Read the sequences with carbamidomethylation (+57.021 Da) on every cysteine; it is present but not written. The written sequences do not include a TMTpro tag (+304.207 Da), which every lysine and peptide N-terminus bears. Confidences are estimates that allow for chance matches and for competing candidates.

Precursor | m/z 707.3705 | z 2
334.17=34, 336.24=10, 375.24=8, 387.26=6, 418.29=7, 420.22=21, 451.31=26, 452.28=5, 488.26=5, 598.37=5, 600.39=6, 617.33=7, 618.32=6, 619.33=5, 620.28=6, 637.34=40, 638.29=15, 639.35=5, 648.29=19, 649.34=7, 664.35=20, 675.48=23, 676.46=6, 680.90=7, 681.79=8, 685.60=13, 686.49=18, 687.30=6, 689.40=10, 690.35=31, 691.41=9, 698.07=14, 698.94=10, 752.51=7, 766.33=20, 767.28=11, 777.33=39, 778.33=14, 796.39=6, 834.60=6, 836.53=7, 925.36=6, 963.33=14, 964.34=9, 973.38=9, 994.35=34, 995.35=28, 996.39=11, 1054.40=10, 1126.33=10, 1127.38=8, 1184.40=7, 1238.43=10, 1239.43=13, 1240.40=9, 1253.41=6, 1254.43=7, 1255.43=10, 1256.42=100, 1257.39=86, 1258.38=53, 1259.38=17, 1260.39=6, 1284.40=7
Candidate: DVEEWYIR
Probability correct: 0.99
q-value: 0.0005 | Observed mass: 1412.726 Da | Order not shown by the fragments: V2-E3, Y6-I7
Assignments: 637.34 y4 | 777.33 b4 | 994.35 y7 | 451.31 y3 | 420.22 b1 | 766.33 y5 | 648.29 b3 | 638.29 y4 13C | 963.33 b5 | 778.33 b4 13C | 1239.43 b7 | 767.28 y5 13C | 1240.40 b7 13C | 964.34 b5 13C | 649.34 b3 13C | 452.28 y3 13C

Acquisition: Derived from Homo sapiens. Protease: trypsin. Acquired on Orbitrap Fusion Lumos with CID. MS2 resolution: low (0.5 m/z tolerance).